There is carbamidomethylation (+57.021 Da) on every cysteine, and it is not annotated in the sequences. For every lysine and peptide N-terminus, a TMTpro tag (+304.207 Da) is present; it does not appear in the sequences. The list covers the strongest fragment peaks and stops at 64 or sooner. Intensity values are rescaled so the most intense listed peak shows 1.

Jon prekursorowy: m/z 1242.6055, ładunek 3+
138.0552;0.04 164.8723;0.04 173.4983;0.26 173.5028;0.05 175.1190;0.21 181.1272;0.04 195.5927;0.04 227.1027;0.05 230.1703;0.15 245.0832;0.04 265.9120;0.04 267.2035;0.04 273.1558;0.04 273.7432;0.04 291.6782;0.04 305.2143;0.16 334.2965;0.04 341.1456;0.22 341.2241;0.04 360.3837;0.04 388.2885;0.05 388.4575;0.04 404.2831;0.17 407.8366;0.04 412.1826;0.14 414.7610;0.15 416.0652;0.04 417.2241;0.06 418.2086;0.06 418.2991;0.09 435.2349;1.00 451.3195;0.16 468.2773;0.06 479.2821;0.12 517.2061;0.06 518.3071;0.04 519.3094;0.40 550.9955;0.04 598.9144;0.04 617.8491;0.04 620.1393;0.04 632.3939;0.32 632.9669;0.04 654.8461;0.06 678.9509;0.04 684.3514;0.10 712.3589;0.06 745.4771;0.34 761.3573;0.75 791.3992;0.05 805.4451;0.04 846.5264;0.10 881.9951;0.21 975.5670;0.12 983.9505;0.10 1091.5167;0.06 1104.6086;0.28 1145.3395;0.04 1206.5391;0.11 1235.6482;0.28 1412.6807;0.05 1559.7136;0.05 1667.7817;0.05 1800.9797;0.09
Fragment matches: y3 = 435.2349 | y6 = 761.3573 | b2 = 519.3094 | b4 = 745.4771 | b3 = 632.3939 | b7 = 1104.6086 | b8 = 1235.6482 | int PEN = 341.1456 | y1 = 175.1190 | b1 = 404.2831 | tag ion = 305.2143 | int PENA = 412.1826 | b6 = 975.5670 | y14 2+ = 983.9505 | b5 = 846.5264 | y9 2+ = 712.3589 | y3-NH3 = 418.2086 | y8 2+ = 654.8461 | y3-H2O = 417.2241 | int PE = 227.1027 | y11 = 1667.7817
ID: VDIITEEMPENALPSDEDDKDPNDPYR - near certain, 99%
Formula: C147[13C]14H251N35[15N]4O59S
Monoisotopic mass: 3724.7911 Da
Precursor error: +1.0 ppm
Cleavages seen: 15 of 26
From protein: AP-3 complex subunit delta-1 (Ap3d1, F7F0K5)
Species: Rattus norvegicus
Observed mass: 3724.795 Da
Order taken from the database: P9-L13, P14-D16, E17-D18, K20-D21, P22-D24, P25-Y26

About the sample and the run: The material is from Rattus norvegicus. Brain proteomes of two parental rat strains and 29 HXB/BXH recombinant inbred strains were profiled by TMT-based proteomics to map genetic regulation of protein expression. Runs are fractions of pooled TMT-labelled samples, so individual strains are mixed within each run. The sample: material: whole brain. The protease here was trypsin. Acquisition: HCD on Orbitrap Fusion.